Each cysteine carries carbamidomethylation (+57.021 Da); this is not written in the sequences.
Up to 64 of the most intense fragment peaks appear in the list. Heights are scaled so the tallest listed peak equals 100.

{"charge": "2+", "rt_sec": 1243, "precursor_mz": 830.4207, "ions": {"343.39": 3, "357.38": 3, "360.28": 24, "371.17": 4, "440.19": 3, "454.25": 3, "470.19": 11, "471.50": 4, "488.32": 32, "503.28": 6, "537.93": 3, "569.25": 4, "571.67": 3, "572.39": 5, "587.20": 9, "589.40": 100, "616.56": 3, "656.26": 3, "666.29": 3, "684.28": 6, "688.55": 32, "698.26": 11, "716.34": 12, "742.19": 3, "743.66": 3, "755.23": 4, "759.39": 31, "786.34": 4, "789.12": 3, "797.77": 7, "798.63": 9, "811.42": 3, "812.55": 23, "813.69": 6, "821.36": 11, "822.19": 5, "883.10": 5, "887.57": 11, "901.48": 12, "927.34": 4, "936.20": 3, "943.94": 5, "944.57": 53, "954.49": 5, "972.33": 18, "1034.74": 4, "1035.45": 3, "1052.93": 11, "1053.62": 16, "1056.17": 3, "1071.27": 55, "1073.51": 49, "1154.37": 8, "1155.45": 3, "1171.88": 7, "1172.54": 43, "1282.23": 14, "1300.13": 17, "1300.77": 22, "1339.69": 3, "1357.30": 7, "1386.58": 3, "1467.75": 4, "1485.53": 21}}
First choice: SSVDVVEGQAVTQGQR [99%]
Mods: none | Mass error: +2.7 ppm | Cleavages seen: 8 of 15 | Neutral mass: 1658.827 Da
Fragment ions: y3 = 360.28, b4-18 = 371.17, b5-18 or y4-18 = 470.19, y4 or b5 = 488.32, b6-18 = 569.25, y5-17 = 572.39, b6 = 587.20, y5 = 589.40, y6 = 688.55, b7-18 = 698.26, b7 = 716.34, b8-18 = 755.23, y7 = 759.39, precursor-18(2+) = 821.36, y8 = 887.57, b9 = 901.48, y9 = 944.57, b10-18 = 954.49, b10 = 972.33, b11-18 = 1053.62, b11 = 1071.27, y10 = 1073.51, y11 or b12 = 1172.54, b13 = 1300.77, b14-18 = 1339.69, y13 = 1386.58, b15 or y14 = 1485.53

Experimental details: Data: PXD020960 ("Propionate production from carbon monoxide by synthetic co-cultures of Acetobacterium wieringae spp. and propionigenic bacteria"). Species in the dataset: Acetobacterium wieringae and Anaerotignum neopropionicum DSM 3847. Sample conditions: strain: Acetobacterium wieringae strain JM + Anaerotignum neopropionicum DSM 3847; material: cell pellet; treatment: carbon monoxide with 20 mM acetate; medium: basal medium with 1 mM formate, 0.1 g/L yeast extract, 20 mM acetate, CO/N2/CO2 (50:30:20) headspace; time: day 15; extract: SDS lysate, in-gel trypsin digest; fraction: gel slice 3. Digested with trypsin. Acquisition: CID on LTQ Orbitrap. Low-resolution MS/MS; allow 0.5 m/z on fragment masses.